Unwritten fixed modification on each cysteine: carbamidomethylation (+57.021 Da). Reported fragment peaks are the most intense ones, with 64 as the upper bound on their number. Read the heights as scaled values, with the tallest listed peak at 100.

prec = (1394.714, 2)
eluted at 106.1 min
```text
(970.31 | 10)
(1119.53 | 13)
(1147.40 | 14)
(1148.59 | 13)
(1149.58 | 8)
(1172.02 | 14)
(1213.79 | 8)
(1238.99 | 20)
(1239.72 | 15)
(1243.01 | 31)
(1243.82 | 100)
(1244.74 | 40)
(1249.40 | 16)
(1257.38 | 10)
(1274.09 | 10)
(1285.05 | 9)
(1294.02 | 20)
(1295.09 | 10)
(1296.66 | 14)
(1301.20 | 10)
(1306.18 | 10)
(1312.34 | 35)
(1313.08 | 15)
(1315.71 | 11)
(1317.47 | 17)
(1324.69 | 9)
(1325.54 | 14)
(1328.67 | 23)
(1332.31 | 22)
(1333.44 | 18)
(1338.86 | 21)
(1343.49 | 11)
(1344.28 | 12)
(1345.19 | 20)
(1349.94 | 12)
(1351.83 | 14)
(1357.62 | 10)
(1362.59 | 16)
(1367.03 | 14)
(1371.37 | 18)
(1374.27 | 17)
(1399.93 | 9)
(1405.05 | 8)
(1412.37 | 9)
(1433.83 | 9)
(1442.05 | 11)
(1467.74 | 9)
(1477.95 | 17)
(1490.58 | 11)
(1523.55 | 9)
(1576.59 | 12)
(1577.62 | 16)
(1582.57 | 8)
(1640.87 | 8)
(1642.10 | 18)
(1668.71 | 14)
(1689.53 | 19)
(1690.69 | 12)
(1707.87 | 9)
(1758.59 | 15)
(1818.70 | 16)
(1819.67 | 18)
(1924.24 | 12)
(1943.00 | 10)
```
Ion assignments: 1576.59 -> y13 | 1640.87 -> b16
Ranked matches:
  GILVASDSGAVELWELDEN[Deamidated]ETLIVSK [very low]
Measured neutral mass: 2787.413 Da

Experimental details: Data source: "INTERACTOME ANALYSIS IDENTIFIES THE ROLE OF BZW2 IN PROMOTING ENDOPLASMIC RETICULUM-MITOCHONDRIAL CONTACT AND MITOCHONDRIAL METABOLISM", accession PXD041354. The sample was sourced from Homo sapiens. The sample: strain: HEK293; material: cells; genotype: stable BZW2 expression; extract: anti-FLAG immunoprecipitation. Digestion was done with trypsin. Peptides were fragmented with CID and the spectra were recorded on Orbitrap Fusion. Low-resolution MS/MS; allow 0.5 m/z on fragment masses.